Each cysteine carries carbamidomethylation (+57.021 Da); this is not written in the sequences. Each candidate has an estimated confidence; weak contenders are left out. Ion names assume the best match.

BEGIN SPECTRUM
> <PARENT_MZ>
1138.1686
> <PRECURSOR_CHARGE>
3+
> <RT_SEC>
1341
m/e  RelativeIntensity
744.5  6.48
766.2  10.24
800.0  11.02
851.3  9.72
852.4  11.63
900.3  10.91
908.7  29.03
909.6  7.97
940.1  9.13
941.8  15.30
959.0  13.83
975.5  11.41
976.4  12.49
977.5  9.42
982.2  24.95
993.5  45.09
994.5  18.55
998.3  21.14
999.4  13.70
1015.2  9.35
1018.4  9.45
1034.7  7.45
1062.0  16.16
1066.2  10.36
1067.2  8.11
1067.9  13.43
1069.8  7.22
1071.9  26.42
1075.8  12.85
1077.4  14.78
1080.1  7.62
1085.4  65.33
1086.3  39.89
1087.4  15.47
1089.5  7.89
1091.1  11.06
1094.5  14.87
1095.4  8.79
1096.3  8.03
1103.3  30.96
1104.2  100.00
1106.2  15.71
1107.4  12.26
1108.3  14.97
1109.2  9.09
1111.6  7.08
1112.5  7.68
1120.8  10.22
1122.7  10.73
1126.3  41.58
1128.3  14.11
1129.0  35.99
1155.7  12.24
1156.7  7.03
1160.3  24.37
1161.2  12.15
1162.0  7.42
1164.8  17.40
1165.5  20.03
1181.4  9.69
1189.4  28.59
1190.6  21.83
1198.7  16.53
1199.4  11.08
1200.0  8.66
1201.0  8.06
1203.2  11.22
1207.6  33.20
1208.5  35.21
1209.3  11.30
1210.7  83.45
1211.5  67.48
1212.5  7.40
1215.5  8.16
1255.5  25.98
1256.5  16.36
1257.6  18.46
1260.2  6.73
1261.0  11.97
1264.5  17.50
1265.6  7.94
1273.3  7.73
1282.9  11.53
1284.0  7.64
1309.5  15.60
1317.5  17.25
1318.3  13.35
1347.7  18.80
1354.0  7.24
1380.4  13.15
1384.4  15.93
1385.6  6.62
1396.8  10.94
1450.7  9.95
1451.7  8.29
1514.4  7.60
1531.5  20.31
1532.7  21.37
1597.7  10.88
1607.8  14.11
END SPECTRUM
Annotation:
- y(7), 851.3
- y(8), 998.3
- y(9), 1085.4
- y(11), 1255.5
- y(13), 1531.5
- y(17)(2+), 982.2
- y(20)(2+), 1103.3
- y(22)(2+), 1210.7
- y(23)(2+), 1260.2
- b(9), 993.5
- b(11), 1207.6
- b(12), 1264.5
- b(14), 1450.7
- b(15), 1597.7
- b(19)(2+), 1015.2
- b(22)(2+), 1164.8
- b(23)(2+), 1208.5
- b(26)(2+), 1396.8
- y(10)-NH3, 1181.4
- b(9)-NH3, 976.4
- b(10)-NH3, 1077.4
- b(10) or y(20)-H2O(2+), 1094.5
- b(9)-NH3+i, 977.5
- b(9)+i, 994.5
- y(8)+i, 999.4
- y(9)+i, 1086.3
- y(11)+i, 1256.5
- b(12)+i, 1265.6
- b(14)+i, 1451.7
- y(13)+i, 1532.7
Putative peptide: TVYEESANVTLGDAFGNLFEGLSFDDEDDDK - 99%
Mods: none
Calculated monoisotopic mass: 3411.4790 Da
Share of listed intensity explained: 39%
Bonds covered: 13 of 30
Protein: 4-hydroxy-3-methylbut-2-enyl diphosphate reductase (ispH, A0AAC9W4U9)
Residues: 700-730
Protein's organism: Eubacterium limosum

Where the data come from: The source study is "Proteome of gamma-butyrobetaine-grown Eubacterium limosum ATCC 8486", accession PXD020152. Origin (species): Eubacterium limosum. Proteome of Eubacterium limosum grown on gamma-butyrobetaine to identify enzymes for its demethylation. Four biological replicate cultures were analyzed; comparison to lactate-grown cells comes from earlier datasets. Recorded for this sample: strain: ATCC 8486; genome: CP019962.1; material: cells; treatment: gamma-butyrobetaine as growth substrate; dose: 50 mM; medium: defined anaerobic low salt medium. Enzymatic digestion was performed using trypsin. Instrument: Orbitrap Fusion. Expect fragment mass errors of up to 0.5 m/z.